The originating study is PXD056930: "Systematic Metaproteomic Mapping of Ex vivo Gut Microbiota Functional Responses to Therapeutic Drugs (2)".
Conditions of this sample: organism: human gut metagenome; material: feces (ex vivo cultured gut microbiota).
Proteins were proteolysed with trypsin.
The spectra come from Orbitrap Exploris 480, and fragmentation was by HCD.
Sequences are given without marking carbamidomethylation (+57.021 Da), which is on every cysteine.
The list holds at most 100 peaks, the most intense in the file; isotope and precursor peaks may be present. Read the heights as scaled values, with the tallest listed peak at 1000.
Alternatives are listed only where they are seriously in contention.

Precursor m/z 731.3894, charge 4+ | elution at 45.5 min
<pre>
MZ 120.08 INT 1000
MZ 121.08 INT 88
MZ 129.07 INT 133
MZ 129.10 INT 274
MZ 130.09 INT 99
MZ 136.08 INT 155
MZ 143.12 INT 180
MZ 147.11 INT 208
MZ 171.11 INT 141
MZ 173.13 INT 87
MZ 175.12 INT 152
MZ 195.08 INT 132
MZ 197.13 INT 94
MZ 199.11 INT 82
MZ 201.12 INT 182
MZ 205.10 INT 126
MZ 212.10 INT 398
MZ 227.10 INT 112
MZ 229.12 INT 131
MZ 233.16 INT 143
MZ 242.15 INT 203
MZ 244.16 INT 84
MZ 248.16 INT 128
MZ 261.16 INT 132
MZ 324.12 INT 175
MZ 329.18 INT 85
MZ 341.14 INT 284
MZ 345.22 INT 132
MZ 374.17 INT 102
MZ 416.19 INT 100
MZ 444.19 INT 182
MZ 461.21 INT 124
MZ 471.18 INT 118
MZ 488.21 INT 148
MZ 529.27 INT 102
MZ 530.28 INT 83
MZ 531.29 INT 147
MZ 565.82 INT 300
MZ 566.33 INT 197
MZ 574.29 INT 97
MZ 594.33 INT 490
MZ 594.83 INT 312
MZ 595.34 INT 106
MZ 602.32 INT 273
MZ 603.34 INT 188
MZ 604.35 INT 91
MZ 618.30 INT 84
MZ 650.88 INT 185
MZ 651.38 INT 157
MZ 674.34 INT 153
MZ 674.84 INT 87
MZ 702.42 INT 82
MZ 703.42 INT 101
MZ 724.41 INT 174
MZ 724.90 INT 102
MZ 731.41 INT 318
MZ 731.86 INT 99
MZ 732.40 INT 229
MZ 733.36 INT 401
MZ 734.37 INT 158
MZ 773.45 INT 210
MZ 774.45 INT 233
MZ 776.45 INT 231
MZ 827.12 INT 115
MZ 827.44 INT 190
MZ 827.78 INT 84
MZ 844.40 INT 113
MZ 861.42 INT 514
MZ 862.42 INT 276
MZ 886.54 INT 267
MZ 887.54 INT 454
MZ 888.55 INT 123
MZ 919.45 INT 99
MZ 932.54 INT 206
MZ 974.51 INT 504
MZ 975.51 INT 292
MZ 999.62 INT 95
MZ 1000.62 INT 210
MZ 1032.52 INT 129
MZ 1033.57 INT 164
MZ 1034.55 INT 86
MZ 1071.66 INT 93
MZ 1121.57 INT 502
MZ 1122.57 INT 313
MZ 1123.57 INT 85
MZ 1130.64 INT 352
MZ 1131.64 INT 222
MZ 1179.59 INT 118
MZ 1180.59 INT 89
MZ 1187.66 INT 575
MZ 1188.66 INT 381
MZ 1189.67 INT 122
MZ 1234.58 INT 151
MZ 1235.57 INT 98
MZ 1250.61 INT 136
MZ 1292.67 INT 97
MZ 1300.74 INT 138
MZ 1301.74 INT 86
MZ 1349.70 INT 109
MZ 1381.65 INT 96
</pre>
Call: AGLSDPNRPYGSFLFLGPTGVGKTELTK
Posterior probability: 99%
Precursor error: -0.1 ppm
Intensity explained: 37%
Backbone bonds with an ion: 12 of 27
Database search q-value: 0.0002
Observed mass: 2921.528 Da
Order not fixed by the main ion series: A1-G2, P6-L14, P18-T19, G20-V21, G22-L26
Fragment assignments: immonium F = 120.08, immonium F+i = 121.08, b2 = 129.07, y1-18 = 129.10, y1-17 = 130.09, immonium Y = 136.08, y1 = 147.11, b3 = 242.15, y2 = 248.16, b4 = 329.18, y11^2 = 565.82, y11^2+i = 566.33, y12^2 = 594.33, y12^2+i = 594.83, y12^2+2i = 595.34, y13^2 = 650.88, y13^2+i = 651.38, y14^2 = 724.41, y14^2+i = 724.90, y7 = 776.45, y23^3 = 827.12, y23^3+i = 827.44, y23^3+2i = 827.78, y9 = 932.54, y11 = 1130.64, y11+i = 1131.64, y12 = 1187.66, y12+i = 1188.66, y12+2i = 1189.67, y13 = 1300.74, y13+i = 1301.74